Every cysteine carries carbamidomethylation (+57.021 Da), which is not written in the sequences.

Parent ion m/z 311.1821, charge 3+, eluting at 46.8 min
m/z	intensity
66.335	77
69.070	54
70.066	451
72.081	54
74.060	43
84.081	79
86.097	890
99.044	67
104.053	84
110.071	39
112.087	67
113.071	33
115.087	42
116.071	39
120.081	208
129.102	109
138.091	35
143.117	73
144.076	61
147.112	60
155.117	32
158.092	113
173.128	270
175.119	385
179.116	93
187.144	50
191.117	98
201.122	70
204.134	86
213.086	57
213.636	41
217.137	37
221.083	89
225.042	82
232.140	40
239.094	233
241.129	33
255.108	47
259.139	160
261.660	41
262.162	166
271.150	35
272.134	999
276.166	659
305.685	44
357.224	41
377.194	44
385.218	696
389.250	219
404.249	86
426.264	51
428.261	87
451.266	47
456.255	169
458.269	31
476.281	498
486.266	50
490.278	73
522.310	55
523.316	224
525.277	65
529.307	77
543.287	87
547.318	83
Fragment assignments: [(175.119, "y1"), (276.166, "y2"), (389.250, "y3"), (476.281, "y4"), (547.318, "y5"), (272.134, "b2"), (385.218, "b3"), (456.255, "b4"), (543.287, "b5"), (158.092, "y1-17"), (259.139, "y2-17"), (458.269, "y4-18"), (529.307, "y5-18"), (255.108, "b2-17"), (525.277, "b5-18"), (357.224, "a3"), (428.261, "a4"), (173.128, "int(SI-28)"), (201.122, "int(SI)"), (74.060, "immonium T"), (86.097, "immonium L/I"), (112.087, "immonium R-17")]
Leading candidate: RN[Deamidated]LASITR (highly likely)
PTMs: deamidation on N2 | Molecular formula: C38H70N14O13 | Precursor error: -0.2 ppm | Cleavages seen: 6 of 7 | From protein: Scinderin (Scin, Q60604) | Protein positions: 517-524 | Order taken from the database: R1-N2

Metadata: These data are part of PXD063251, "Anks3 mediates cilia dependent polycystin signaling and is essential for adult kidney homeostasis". Source organism: Mus musculus. The study asks how Anks3 mediates cilia-dependent polycystin signaling in the kidney. Anks3 was immunoprecipitated from primary kidney cell cultures of an inducible Pkd1 conditional mouse line, with (Pkd1 knockout) or without (wild type) in vitro doxycycline induction, three mice each. The Anks3 interactors and phosphorylation changes were compared by label-free proteomics. Experimental condition: strain: Pkd1 flox/flox; Pax8rtTA; TetOCre; material: primary kidney cell culture; extract: anti-Anks3 immunoprecipitate, 75 kDa gel band. The digest was prepared with trypsin. For these measurements the instrument was Q Exactive Plus.